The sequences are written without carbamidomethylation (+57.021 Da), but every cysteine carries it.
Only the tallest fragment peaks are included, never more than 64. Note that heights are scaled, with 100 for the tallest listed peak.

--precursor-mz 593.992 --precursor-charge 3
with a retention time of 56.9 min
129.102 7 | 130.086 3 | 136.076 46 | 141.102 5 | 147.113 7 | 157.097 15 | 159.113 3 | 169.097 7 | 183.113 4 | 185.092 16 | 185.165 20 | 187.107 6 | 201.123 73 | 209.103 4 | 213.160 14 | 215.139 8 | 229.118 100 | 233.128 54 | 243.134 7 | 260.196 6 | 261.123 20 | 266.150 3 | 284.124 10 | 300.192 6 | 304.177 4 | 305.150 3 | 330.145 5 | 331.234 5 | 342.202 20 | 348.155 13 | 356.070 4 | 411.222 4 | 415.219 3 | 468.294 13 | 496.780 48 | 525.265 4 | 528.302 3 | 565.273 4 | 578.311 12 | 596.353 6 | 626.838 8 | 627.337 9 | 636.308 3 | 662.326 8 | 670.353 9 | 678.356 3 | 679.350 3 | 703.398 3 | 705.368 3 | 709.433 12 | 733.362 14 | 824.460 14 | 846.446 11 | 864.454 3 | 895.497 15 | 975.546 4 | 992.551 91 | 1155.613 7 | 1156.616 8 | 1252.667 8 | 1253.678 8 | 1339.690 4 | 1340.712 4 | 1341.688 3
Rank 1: VEIVSPYPADLQHALK - 99%
Modified residues: none
Molecular formula: C82H130N20O24
Share of listed intensity explained: 90%
Cleavages seen: 14 of 15
Protein match: Uncharacterized RNA pseudouridine synthase Rv1540 (Rv1540, P9WHQ3)
Protein positions: 287-302
Taxon: Mycobacterium tuberculosis
Observed mass: 1778.954 Da
Order not shown by the fragments: V1-E2
Assignments: 147.113: y1, 260.196: y2, 331.234: y3, 468.294: y4, 596.353: y5, 709.433: y6, 824.460: y7, 895.497: y8, 992.551: y9, 496.780: y9^2+, 1155.613: y10, 578.311: y10^2+, 1252.667: y11, 626.838: y11^2+, 1339.690: y12, 670.353: y12^2+, 229.118: b2, 342.202: b3, 528.302: b5, 129.102: y1-18, 130.086: y1-17, 201.123: a2, 141.102: internal PA-28, 157.097: internal SP-28, 159.113: internal VS-28, 169.097: internal PA, 185.092: internal SP, 185.165: internal IV-28, 187.107: internal VS, 209.103: internal HA, 213.160: internal IV, 215.139: internal EI-28, 233.128: internal PY-28, 243.134: internal EI, 261.123: internal PY, 284.124: internal PAD, 300.192: internal IVS, 330.145: internal SPY-18, 348.155: internal SPY, 525.265: internal PADLQ, 662.326: internal PADLQH, 136.076: imm. Y, 627.337: y11^2+ isotope, 1156.616: y10 isotope, 1253.678: y11 isotope, 1340.712: y12 isotope

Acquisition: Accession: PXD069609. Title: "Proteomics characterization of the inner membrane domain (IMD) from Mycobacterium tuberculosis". The sample under study is from Mycobacterium tuberculosis TBR27. Sample conditions: material: inner membrane domain fraction; medium: Middlebrook 7H9 with OADC. Protein cleavage by trypsin. Run on Q Exactive.